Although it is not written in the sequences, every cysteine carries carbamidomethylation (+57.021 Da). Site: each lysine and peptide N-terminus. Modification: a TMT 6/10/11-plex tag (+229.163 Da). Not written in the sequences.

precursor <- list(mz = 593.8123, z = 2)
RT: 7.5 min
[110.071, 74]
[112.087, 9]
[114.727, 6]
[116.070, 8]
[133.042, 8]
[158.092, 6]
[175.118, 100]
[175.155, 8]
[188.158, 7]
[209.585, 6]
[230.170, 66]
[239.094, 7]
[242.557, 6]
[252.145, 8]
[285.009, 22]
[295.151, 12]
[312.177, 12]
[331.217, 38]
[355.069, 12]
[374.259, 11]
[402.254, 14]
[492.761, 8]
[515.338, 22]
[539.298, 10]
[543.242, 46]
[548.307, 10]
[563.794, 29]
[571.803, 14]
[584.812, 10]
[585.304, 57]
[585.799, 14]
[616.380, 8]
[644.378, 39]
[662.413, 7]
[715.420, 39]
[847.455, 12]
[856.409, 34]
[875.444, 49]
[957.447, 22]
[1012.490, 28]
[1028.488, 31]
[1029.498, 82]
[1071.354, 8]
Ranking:
1. TALEACHR (0.99)
Calculated monoisotopic mass: 1185.6127 Da | Precursor mass error: -2.3 ppm | Share of listed intensity explained: 65% | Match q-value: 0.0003 | Protein: S-(hydroxymethyl)glutathione dehydrogenase (adhC, A0A222ESM3) | Organism: Qipengyuania flava | Precursor neutral mass: 1185.610 Da | Residues whose order the peaks leave open: none
Marked peaks: 110.071 -> imm(H), 112.087 -> imm(R-NH3), 133.042 -> imm(C(cam)), 158.092 -> y1-NH3, 175.118 -> y1, 230.170 -> whole tag, 295.151 -> y2-NH3, 312.177 -> y2, 331.217 -> b1, 374.259 -> a2, 402.254 -> b2, 515.338 -> b3, 543.242 -> y4, 584.812 -> precursor-H2O 2+, 585.304 -> precursor-NH3 2+, 644.378 -> b4, 715.420 -> b5, 847.455 -> a6, 856.409 -> y7, 875.444 -> b6

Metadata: Source species: Qipengyuania flava. Sample conditions: strain: 21-3; genome: CP032228; material: cells; genotype: wild type; medium: 2216E marine broth in artificial seawater. Digestion of the proteins employed trypsin. MS2 spectra: HCD, acquired on Q Exactive Plus.